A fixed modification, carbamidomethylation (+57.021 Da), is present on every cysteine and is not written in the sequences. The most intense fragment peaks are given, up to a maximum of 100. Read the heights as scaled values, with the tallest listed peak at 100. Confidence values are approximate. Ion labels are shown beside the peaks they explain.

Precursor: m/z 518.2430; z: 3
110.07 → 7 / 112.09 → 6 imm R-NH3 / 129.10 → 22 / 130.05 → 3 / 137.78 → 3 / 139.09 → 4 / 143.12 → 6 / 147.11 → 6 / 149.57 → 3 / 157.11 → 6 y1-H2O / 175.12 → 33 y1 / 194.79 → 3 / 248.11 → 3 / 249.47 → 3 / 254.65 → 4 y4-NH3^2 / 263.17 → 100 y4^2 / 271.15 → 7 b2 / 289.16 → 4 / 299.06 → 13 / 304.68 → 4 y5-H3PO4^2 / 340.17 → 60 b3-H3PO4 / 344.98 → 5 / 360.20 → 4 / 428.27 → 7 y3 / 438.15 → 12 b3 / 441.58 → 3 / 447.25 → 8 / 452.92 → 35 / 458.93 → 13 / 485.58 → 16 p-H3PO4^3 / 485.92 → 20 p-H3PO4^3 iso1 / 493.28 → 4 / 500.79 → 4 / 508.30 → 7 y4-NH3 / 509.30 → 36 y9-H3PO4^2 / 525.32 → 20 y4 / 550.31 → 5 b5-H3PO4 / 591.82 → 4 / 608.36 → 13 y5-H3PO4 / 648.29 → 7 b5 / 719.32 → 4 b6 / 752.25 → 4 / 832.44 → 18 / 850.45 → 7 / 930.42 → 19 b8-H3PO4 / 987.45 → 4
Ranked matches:
1. RNS(+79.97)PLAQT(+79.97)PPRR [high]
Precursor error: -0.0 ppm | Neutral mass: 1551.707 Da

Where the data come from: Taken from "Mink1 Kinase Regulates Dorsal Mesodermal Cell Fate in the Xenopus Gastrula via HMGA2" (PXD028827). Species of origin: Xenopus tropicalis. The sample: material: whole embryo lysate, soluble fraction; genotype: mink1 crispant; treatment: Cas9 with mink1 sgRNA injection; time: stage 11.5. Run on LTQ Orbitrap Elite.